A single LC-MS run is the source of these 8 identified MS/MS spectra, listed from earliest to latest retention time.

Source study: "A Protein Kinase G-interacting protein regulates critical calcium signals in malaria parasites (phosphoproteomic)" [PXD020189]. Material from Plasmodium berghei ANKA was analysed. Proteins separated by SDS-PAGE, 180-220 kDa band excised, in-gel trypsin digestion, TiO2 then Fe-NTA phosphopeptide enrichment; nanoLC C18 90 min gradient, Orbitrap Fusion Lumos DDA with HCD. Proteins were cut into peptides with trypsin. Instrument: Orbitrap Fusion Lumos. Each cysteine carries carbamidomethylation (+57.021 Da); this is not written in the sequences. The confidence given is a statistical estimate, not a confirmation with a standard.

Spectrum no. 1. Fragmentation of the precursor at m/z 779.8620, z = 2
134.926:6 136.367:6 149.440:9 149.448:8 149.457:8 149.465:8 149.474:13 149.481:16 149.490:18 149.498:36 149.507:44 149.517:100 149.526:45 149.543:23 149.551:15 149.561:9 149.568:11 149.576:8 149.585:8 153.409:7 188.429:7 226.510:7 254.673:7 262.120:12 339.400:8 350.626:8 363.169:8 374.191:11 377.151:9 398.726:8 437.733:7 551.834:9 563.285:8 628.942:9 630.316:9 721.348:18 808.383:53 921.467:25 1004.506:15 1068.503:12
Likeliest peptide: FNTQM[+15.9949]ISGSSDISR (confidence 0.90)
Modifications: oxidation on M5 | Chemical formula: C63H103N19O25S | Backbone bonds with an ion: 6 of 13 | From protein: Protein transport protein SEC31, putative (PBANKA_0311000, A0A509ACF2) | Organism: Plasmodium berghei | Neutral mass: 1557.709 Da
Assignments:
134.926 6 ?
136.367 6 ?
149.440 9 ?
149.448 8 ?
149.457 8 ?
149.465 8 ?
149.474 13 ?
149.481 16 ?
149.490 18 ?
149.498 36 ?
149.507 44 ?
149.517 100 ?
149.526 45 ?
149.543 23 ?
149.551 15 ?
149.561 9 ?
149.568 11 ?
149.576 8 ?
149.585 8 ?
153.409 7 ?
188.429 7 ?
226.510 7 ?
254.673 7 ?
262.120 12 b2
339.400 8 ?
350.626 8 ?
363.169 8 b3
374.191 11 ?
377.151 9 ?
398.726 8 ?
437.733 7 ?
551.834 9 ?
563.285 8 ?
628.942 9 ?
630.316 9 ?
721.348 18 y7
808.383 53 y8
921.467 25 y9
1004.506 15 y10-CH4SO
1068.503 12 y10

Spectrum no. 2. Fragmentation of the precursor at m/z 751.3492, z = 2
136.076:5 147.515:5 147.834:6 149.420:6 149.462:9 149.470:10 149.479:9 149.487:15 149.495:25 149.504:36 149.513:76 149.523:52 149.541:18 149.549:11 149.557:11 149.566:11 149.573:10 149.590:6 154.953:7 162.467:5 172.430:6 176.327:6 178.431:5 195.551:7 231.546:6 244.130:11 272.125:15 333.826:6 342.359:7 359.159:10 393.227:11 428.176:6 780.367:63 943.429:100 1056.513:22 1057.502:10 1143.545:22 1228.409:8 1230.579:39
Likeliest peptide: DGVSSIYGSNEAFR (confidence 0.90)
Modifications: none | Chemical formula: C64H96N18O24 | Backbone bonds with an ion: 6 of 13 | From protein: Clathrin heavy chain (PBANKA_1434700, A0A509ARS1) | Organism: Plasmodium berghei | Neutral mass: 1500.684 Da
Assignments:
136.076 5 immonium Y
147.515 5 ?
147.834 6 ?
149.420 6 ?
149.462 9 ?
149.470 10 ?
149.479 9 ?
149.487 15 ?
149.495 25 ?
149.504 36 ?
149.513 76 ?
149.523 52 ?
149.541 18 ?
149.549 11 ?
149.557 11 ?
149.566 11 ?
149.573 10 ?
149.590 6 ?
154.953 7 ?
162.467 5 ?
172.430 6 ?
176.327 6 ?
178.431 5 ?
195.551 7 ?
231.546 6 ?
244.130 11 a3
272.125 15 b3
333.826 6 ?
342.359 7 ?
359.159 10 b4
393.227 11 y3
428.176 6 b5-H2O
780.367 63 y7
943.429 100 y8
1056.513 22 y9
1057.502 10 ?
1143.545 22 y10
1228.409 8 ?
1230.579 39 y11

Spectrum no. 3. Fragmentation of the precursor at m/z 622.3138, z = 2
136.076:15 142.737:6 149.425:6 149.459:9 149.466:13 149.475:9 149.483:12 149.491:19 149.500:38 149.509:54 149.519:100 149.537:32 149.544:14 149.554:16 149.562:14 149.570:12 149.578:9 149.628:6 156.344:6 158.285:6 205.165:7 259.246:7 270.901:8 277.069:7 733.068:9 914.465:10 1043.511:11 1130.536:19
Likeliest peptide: ISESFFEASVK (confidence 0.90)
Modifications: none | Chemical formula: C57H86N12O19 | Backbone bonds with an ion: 3 of 10 | From protein: T-complex protein 1 subunit delta (PBANKA_1134100, A0A509ALA2) | Organism: Plasmodium berghei | Neutral mass: 1242.613 Da
Assignments:
136.076 15 ?
142.737 6 ?
149.425 6 ?
149.459 9 ?
149.466 13 ?
149.475 9 ?
149.483 12 ?
149.491 19 ?
149.500 38 ?
149.509 54 ?
149.519 100 ?
149.537 32 ?
149.544 14 ?
149.554 16 ?
149.562 14 ?
149.570 12 ?
149.578 9 ?
149.628 6 ?
156.344 6 ?
158.285 6 ?
205.165 7 ?
259.246 7 ?
270.901 8 ?
277.069 7 ?
733.068 9 ?
914.465 10 y8
1043.511 11 y9
1130.536 19 y10

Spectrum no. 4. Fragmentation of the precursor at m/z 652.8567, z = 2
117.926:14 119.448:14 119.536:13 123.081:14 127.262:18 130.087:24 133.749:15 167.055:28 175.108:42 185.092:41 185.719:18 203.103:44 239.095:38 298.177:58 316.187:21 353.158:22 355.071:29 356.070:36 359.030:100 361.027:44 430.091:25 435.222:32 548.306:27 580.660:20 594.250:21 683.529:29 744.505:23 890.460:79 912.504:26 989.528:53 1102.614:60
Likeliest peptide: TTLVDNLISSNK (confidence 0.90)
Modifications: none | Chemical formula: C55H97N15O21 | Backbone bonds with an ion: 5 of 11 | From protein: Elongation factor Tu, putative (PBANKA_1361100, A0A509AYH5) | Organism: Plasmodium berghei | Neutral mass: 1303.699 Da
Assignments:
117.926 14 ?
119.448 14 ?
119.536 13 ?
123.081 14 ?
127.262 18 ?
130.087 24 y1-NH3
133.749 15 ?
167.055 28 ?
175.108 42 a2
185.092 41 b2-H2O
185.719 18 ?
203.103 44 b2
239.095 38 ?
298.177 58 b3-H2O
316.187 21 b3
353.158 22 ?
355.071 29 ?
356.070 36 ?
359.030 100 ?
361.027 44 ?
430.091 25 ?
435.222 32 y4
548.306 27 y5
580.660 20 ?
594.250 21 ?
683.529 29 ?
744.505 23 ?
890.460 79 y8
912.504 26 ?
989.528 53 y9
1102.614 60 y10

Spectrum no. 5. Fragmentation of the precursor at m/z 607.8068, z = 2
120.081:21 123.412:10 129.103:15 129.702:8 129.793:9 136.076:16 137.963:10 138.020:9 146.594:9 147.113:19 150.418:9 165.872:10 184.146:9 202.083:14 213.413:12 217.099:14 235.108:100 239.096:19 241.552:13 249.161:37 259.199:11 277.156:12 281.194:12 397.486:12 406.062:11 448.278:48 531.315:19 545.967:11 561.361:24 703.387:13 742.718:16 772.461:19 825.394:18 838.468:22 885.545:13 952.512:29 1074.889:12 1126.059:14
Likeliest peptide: DFNNYISTIK (confidence 0.99)
Modifications: none | Chemical formula: C55H83N13O18 | Backbone bonds with an ion: 5 of 9 | From protein: Uncharacterized protein (PBANKA_1365100, A0A509AYN3) | Organism: Plasmodium berghei | Neutral mass: 1213.599 Da
Assignments:
120.081 21 immonium F
123.412 10 ?
129.103 15 y1-H2O
129.702 8 ?
129.793 9 ?
136.076 16 immonium Y
137.963 10 ?
138.020 9 ?
146.594 9 ?
147.113 19 y1
150.418 9 ?
165.872 10 ?
184.146 9 ?
202.083 14 ?
213.413 12 ?
217.099 14 ?
235.108 100 a2
239.096 19 ?
241.552 13 ?
249.161 37 internal-YI-CO
259.199 11 ?
277.156 12 internal-YI
281.194 12 ?
397.486 12 ?
406.062 11 ?
448.278 48 y4
531.315 19 ?
545.967 11 ?
561.361 24 y5
703.387 13 ?
742.718 16 ?
772.461 19 ?
825.394 18 ?
838.468 22 y7
885.545 13 ?
952.512 29 y8
1074.889 12 ?
1126.059 14 ?

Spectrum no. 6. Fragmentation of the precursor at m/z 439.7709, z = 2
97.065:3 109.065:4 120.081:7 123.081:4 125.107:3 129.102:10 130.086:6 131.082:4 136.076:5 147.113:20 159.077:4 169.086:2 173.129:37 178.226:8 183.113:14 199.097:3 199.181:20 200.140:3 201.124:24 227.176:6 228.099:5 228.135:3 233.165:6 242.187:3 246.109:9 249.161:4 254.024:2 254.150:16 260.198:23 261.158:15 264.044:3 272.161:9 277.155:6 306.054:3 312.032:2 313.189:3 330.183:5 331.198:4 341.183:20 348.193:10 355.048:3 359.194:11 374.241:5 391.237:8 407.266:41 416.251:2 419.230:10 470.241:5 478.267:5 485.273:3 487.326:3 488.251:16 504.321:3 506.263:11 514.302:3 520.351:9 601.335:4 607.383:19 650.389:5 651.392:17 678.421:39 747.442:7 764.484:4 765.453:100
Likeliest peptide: ISASIFLK (confidence 0.99)
Modifications: none | Chemical formula: C42H71N9O11 | Backbone bonds with an ion: 7 of 7 | From protein: Importin-7, putative (PBANKA_0803600, A0A509AHZ1) | Organism: Plasmodium berghei | Neutral mass: 877.527 Da
Assignments:
97.065 3 ?
109.065 4 ?
120.081 7 immonium F
123.081 4 ?
125.107 3 ?
129.102 10 y1-H2O
130.086 6 y1-NH3
131.082 4 internal-SA-CO
136.076 5 ?
147.113 20 y1
159.077 4 internal-SA
169.086 2 ?
173.129 37 a2
178.226 8 ?
183.113 14 b2-H2O
199.097 3 ?
199.181 20 ?
200.140 3 ?
201.124 24 b2
227.176 6 ?
228.099 5 internal-SAS-H2O
228.135 3 ?
233.165 6 ?
242.187 3 y2-H2O
246.109 9 internal-SAS
249.161 4 ?
254.024 2 ?
254.150 16 b3-H2O
260.198 23 y2
261.158 15 ?
264.044 3 ?
272.161 9 b3
277.155 6 ?
306.054 3 ?
312.032 2 ?
313.189 3 ?
330.183 5 internal-SIF-H2O
331.198 4 y6-NH3 2+
341.183 20 b4-H2O
348.193 10 internal-SIF
355.048 3 ?
359.194 11 b4
374.241 5 ?
391.237 8 ?
407.266 41 y3
416.251 2 ?
419.230 10 internal-ASIF
470.241 5 ?
478.267 5 ?
485.273 3 ?
487.326 3 ?
488.251 16 ?
504.321 3 ?
506.263 11 ?
514.302 3 ?
520.351 9 y4
601.335 4 b6-H2O
607.383 19 y5
650.389 5 ?
651.392 17 ?
678.421 39 y6
747.442 7 y7-H2O
764.484 4 ?
765.453 100 y7

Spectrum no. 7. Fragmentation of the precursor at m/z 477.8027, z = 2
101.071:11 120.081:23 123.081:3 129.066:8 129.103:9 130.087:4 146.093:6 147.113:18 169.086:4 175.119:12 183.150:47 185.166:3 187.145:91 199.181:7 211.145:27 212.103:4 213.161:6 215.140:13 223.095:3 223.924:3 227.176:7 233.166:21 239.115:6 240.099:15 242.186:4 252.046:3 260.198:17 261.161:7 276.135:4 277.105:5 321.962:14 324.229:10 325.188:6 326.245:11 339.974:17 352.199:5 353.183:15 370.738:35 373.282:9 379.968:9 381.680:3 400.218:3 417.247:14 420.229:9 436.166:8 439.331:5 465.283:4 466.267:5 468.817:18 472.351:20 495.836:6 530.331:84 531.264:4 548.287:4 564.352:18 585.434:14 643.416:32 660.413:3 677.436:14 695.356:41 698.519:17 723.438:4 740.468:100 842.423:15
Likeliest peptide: TIPILIER (confidence 0.99)
Modifications: none | Chemical formula: C44H79N11O12 | Backbone bonds with an ion: 5 of 7 | From protein: Importin-7, putative (PBANKA_0803600, A0A509AHZ1) | Organism: Plasmodium berghei | Neutral mass: 953.591 Da
Assignments:
101.071 11 ?
120.081 23 ?
123.081 3 ?
129.066 8 ?
129.103 9 ?
130.087 4 ?
146.093 6 ?
147.113 18 ?
169.086 4 ?
175.119 12 y1
183.150 47 internal-IP-CO
185.166 3 ?
187.145 91 a2
199.181 7 internal-IL-CO
211.145 27 internal-IP
212.103 4 ?
213.161 6 ?
215.140 13 b2
223.095 3 ?
223.924 3 ?
227.176 7 internal-IL
233.166 21 ?
239.115 6 ?
240.099 15 ?
242.186 4 ?
252.046 3 ?
260.198 17 ?
261.161 7 ?
276.135 4 ?
277.105 5 ?
321.962 14 ?
324.229 10 internal-IPI
325.188 6 ?
326.245 11 ?
339.974 17 ?
352.199 5 ?
353.183 15 ?
370.738 35 y6 2+
373.282 9 ?
379.968 9 ?
381.680 3 ?
400.218 3 y3-NH3
417.247 14 y3
420.229 9 ?
436.166 8 ?
439.331 5 ?
465.283 4 ?
466.267 5 ?
468.817 18 ?
472.351 20 ?
495.836 6 ?
530.331 84 y4
531.264 4 ?
548.287 4 ?
564.352 18 ?
585.434 14 ?
643.416 32 y5
660.413 3 ?
677.436 14 ?
695.356 41 ?
698.519 17 ?
723.438 4 y6-NH3
740.468 100 y6
842.423 15 ?
Another precursor seems to contribute: LFFQCLK, 2+, precursor 478.26. Ions: y1 147.11, y2 260.20, b2 261.16, y3 420.23, y4 548.29, y5 695.36, y6 842.42

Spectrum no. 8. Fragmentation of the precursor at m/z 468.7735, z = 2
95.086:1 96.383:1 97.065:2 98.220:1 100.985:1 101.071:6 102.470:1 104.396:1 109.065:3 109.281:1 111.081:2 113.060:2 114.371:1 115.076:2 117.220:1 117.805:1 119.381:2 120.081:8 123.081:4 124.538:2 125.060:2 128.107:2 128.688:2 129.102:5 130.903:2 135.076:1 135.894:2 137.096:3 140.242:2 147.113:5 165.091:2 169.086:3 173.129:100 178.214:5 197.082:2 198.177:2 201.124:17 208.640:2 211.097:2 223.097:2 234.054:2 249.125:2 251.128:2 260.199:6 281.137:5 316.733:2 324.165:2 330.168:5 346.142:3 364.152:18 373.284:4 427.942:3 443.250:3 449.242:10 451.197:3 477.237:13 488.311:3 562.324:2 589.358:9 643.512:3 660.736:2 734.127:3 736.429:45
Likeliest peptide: TVFTDLIK (confidence 0.99)
Modifications: none | Chemical formula: C44H73N9O13 | Backbone bonds with an ion: 6 of 7 | From protein: Condensin-2 complex subunit D3, putative (PBANKA_0913000, A0A509ALG6) | Organism: Plasmodium berghei | Neutral mass: 935.532 Da
Assignments:
95.086 1 ?
96.383 1 ?
97.065 2 ?
98.220 1 ?
100.985 1 ?
101.071 6 ?
102.470 1 ?
104.396 1 ?
109.065 3 ?
109.281 1 ?
111.081 2 ?
113.060 2 ?
114.371 1 ?
115.076 2 ?
117.220 1 ?
117.805 1 ?
119.381 2 ?
120.081 8 immonium F
123.081 4 ?
124.538 2 ?
125.060 2 ?
128.107 2 ?
128.688 2 ?
129.102 5 y1-H2O
130.903 2 ?
135.076 1 ?
135.894 2 ?
137.096 3 ?
140.242 2 ?
147.113 5 y1
165.091 2 ?
169.086 3 ?
173.129 100 a2
178.214 5 ?
197.082 2 ?
198.177 2 ?
201.124 17 b2
208.640 2 ?
211.097 2 ?
223.097 2 ?
234.054 2 ?
249.125 2 internal-FT
251.128 2 ?
260.199 6 y2
281.137 5 ?
316.733 2 ?
324.165 2 ?
330.168 5 internal-TDL
346.142 3 internal-FTD-H2O
364.152 18 internal-FTD
373.284 4 y3
427.942 3 ?
443.250 3 internal-TDLI
449.242 10 b4
451.197 3 ?
477.237 13 internal-FTDL
488.311 3 y4
562.324 2 ?
589.358 9 y5
643.512 3 ?
660.736 2 ?
734.127 3 ?
736.429 45 y6